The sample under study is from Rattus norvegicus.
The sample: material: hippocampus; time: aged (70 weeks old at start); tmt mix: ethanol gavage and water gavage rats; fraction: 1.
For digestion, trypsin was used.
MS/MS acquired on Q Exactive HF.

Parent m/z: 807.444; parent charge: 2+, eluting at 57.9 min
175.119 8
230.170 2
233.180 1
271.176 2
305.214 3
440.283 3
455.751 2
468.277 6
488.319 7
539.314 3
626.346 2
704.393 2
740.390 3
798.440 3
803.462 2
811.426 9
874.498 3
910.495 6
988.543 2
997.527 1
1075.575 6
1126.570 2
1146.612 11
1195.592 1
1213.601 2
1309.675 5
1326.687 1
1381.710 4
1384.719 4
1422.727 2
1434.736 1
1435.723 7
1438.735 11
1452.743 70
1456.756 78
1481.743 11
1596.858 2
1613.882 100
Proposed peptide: (tmtpro)-YASNAVSESLIR (99%)
Molecular formula: C64[13C]7H117N17[15N]2O23
Protein's organism: Rattus norvegicus
Fragment annotation:
* 175.119 = y(1)
* 271.176 = y(2)-NH3
* 305.214 = tag ion
* 440.283 = a(1)
* 468.277 = b(1)
* 488.319 = y(4)
* 539.314 = b(2)
* 626.346 = b(3)
* 704.393 = y(6)
* 740.390 = b(4)
* 798.440 = prec-H2O(2+)
* 803.462 = y(7)
* 811.426 = b(5)
* 874.498 = y(8)
* 910.495 = b(6)
* 988.543 = y(9)
* 997.527 = b(7)
* 1075.575 = y(10)
* 1126.570 = b(8)
* 1146.612 = y(11)
* 1195.592 = b(9)-H2O
* 1213.601 = b(9)
* 1326.687 = b(10)
* 1613.882 = prec